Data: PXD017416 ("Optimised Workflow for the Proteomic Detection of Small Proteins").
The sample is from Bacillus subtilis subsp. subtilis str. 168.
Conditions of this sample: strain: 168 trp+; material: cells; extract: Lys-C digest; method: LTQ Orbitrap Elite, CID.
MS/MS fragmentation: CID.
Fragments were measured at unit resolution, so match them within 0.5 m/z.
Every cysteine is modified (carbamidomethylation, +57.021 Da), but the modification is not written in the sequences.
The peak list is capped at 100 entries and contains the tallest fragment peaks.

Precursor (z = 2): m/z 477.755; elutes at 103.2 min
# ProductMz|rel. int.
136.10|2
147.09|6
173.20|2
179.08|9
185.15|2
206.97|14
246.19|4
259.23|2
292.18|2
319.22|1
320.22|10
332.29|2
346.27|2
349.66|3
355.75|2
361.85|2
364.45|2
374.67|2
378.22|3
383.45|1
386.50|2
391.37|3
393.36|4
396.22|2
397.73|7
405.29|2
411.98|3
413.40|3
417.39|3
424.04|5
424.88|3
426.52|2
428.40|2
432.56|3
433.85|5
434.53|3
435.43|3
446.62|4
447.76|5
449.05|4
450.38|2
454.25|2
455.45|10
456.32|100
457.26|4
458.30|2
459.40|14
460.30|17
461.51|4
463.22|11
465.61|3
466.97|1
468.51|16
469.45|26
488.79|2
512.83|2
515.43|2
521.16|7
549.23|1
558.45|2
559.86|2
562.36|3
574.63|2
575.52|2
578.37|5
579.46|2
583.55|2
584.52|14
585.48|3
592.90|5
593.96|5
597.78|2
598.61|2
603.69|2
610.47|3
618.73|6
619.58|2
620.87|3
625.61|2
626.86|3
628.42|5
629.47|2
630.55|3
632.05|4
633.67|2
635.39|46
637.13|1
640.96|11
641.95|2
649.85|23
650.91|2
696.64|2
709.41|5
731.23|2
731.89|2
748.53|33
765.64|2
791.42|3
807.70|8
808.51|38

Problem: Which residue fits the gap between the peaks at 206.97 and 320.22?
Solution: Observed 113.25, residue mass 113.08, matched to leucine or isoleucine (L/I).

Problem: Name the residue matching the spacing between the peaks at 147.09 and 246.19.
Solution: The spacing comes out at 99.10. That corresponds to valine (V), residue mass 99.07.

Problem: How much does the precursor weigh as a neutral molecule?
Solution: 953.495 Da, obtained as 2 × (m/z − 1.00728).

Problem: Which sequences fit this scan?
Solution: (carb)-YLNQFVK
Match probability: 90%

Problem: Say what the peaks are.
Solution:
mz,ion
147.09,y1
179.08,a1
206.97,b1
246.19,y2
320.22,b2
393.36,y3
562.36,b4
635.39,y5
709.41,b5
748.53,y6
791.42,b6-NH3
808.51,b6

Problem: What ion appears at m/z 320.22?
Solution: The identity of the m/z 320.22 peak is b2: the first 2 residues (YL), charge 1+.

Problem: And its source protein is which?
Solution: FMN-dependent NADH:quinone oxidoreductase 1 (azoR1, O35022), residues 83 to 89.